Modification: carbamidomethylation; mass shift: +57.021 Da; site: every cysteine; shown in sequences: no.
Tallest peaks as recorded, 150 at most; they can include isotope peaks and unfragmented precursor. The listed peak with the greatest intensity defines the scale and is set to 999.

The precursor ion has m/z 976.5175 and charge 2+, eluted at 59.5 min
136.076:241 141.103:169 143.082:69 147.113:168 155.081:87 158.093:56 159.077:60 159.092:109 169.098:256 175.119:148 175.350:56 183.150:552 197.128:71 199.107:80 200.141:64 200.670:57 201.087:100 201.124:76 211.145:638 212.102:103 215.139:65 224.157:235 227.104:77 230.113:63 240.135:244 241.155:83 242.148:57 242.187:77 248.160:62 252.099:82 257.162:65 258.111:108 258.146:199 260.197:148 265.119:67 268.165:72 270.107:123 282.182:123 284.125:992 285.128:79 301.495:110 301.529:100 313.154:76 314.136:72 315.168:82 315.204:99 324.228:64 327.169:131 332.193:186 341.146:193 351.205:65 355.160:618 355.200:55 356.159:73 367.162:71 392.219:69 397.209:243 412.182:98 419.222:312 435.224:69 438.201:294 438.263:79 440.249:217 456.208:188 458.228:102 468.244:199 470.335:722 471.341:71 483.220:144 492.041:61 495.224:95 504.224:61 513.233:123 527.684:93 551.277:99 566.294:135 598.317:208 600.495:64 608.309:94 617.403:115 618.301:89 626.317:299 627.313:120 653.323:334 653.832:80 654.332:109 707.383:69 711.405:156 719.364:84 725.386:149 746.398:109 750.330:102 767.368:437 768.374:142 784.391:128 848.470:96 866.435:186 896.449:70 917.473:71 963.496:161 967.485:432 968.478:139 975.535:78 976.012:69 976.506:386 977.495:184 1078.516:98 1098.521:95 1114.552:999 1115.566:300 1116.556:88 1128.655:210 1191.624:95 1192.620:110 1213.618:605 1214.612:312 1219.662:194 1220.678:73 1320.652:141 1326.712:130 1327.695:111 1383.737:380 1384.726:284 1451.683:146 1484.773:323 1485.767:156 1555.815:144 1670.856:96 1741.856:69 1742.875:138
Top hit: LPADATGLVFTVNSFSGQK, 99%
Elemental formula: C88H138N22O28
Backbone bonds with an ion: 16 of 18
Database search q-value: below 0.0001
Source protein: TerD family protein (OGH68_08220, A0ABY6I3K0)
Protein positions: 310-328
Protein's organism: Streptomyces peucetius
Measured neutral mass: 1951.020 Da
Residues the ladder does not order: L1-P2, G17-Q18
Annotation:
ion	m/z
PA-CO internal	141.103
y1	147.113
TG internal	159.077
PA internal	169.098
a2	183.150
TV internal	201.124
b2	211.145
ATG-H2O internal	212.102
ATG internal	230.113
y2-H2O	257.162
ADA internal	258.111
y2-NH3	258.146
b3	282.182
PAD internal	284.125
PAD internal 13C	285.128
y3-NH3	315.168
y3	332.193
PADA internal	355.160
b4	397.209
y4	419.222
a5	440.249
PADAT internal	456.208
b5	468.244
PADATG internal	513.233
b6-H2O	551.277
y5	566.294
y11-H2O++	598.317
b7-H2O	608.309
b7	626.317
y6	653.323
y6 13C	654.332
y7	767.368
y7 13C	768.374
y8	866.435
y9	967.485
parent++	976.506
y10	1114.552
y11	1213.618
y11 13C	1214.612
y12	1326.712
y13	1383.737
y14	1484.773
y14 13C	1485.767
y15	1555.815
y16	1670.856

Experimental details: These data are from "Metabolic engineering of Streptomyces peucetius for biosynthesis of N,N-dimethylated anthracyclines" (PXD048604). Sample species: Streptomyces peucetius subsp. caesius. The digest was prepared with trypsin. The instrument was Q Exactive HF, and the fragmentation method was HCD.